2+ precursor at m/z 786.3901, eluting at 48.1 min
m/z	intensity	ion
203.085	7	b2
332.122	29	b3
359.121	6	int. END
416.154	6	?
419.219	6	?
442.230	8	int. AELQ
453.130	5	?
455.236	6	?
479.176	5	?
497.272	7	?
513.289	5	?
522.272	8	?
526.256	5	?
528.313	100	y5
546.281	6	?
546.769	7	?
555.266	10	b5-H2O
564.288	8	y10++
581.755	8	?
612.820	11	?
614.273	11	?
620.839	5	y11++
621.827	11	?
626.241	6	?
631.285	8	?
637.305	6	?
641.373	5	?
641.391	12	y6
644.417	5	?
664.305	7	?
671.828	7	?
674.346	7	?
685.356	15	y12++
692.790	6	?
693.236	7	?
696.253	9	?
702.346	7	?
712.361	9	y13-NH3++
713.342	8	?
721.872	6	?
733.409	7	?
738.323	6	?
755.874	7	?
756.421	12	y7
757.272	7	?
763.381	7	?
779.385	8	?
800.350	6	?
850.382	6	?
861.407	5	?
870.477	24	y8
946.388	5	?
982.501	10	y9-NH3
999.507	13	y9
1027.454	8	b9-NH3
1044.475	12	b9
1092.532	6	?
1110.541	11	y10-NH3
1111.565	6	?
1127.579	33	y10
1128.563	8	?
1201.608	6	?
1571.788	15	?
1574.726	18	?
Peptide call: MAELQENDLPQGVK
Probability correct: 0.99
Modified residues: none; Chemical formula: C66H110N18O24S; Monoisotopic mass: 1570.7661 Da; Precursor mass error: -0.3 ppm; Intensity explained: 51%; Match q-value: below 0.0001; Measured neutral mass: 1570.766 Da; Order not fixed by the main ion series: M1-A2, P10-K14

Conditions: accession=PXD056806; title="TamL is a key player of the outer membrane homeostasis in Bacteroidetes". Biological source: Flavobacterium johnsoniae. Experimental condition: medium: CYE medium. Digested with trypsin. Source instrument: timsTOF Pro.